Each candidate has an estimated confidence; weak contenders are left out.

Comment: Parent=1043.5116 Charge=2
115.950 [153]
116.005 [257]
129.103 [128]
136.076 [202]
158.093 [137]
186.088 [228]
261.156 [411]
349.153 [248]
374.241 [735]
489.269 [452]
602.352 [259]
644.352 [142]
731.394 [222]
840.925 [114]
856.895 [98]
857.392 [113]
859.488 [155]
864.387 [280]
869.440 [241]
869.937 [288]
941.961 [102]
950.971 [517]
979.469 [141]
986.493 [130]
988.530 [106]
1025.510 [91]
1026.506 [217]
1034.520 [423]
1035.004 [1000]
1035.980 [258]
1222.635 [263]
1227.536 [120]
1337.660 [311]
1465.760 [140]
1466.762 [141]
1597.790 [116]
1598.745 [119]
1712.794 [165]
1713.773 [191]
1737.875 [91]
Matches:
1. NAYGSQKDSFEKEIDLGGK [0.99]
Modifications: none | Theoretical neutral mass: 2085.0015 Da | Share of listed intensity explained: 77% | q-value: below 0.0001 | From protein: Pyridoxal 5'-phosphate synthase subunit PdxT (pdxT, P0C036) | Order taken from the database: S5-Q6, S9-F10, G17-K19
Assigned peaks: 129.103 is y1-H2O | 136.076 is Imm-Y | 158.093 is a2 | 186.088 is b2 | 261.156 is y3 | 349.153 is b3 | 374.241 is y4 | 489.269 is y5 | 602.352 is y6 | 731.394 is y7 | 840.925 is y15(2+) | 856.895 is b15(2+) | 857.392 is b15(2+) iso1 | 859.488 is y8 | 864.387 is b8 | 869.440 is y16(2+) | 869.937 is y16(2+) iso1 | 950.971 is y17(2+) | 986.493 is y18(2+) | 988.530 is y9 | 1035.004 is precursor-NH3(2+) | 1222.635 is y11 | 1227.536 is b11 | 1337.660 is y12 | 1465.760 is y13 | 1466.762 is y13 iso1 | 1712.794 is b15 | 1737.875 is y16

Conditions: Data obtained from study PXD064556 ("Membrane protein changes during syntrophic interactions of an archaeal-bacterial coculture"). Species listed for the study: Nitratidesulfovibrio vulgaris str. Hildenborough and Methanococcus maripaludis S2. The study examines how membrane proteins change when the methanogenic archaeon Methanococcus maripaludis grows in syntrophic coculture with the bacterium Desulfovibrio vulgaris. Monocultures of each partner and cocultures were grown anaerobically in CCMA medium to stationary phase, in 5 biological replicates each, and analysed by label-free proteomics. The sample: treatment: monoculture; material: whole cells; medium: CCMA medium, anaerobic, 37 °C; time: stationary phase. The protease here was trypsin. Run on Orbitrap Exploris 480, fragmented with HCD.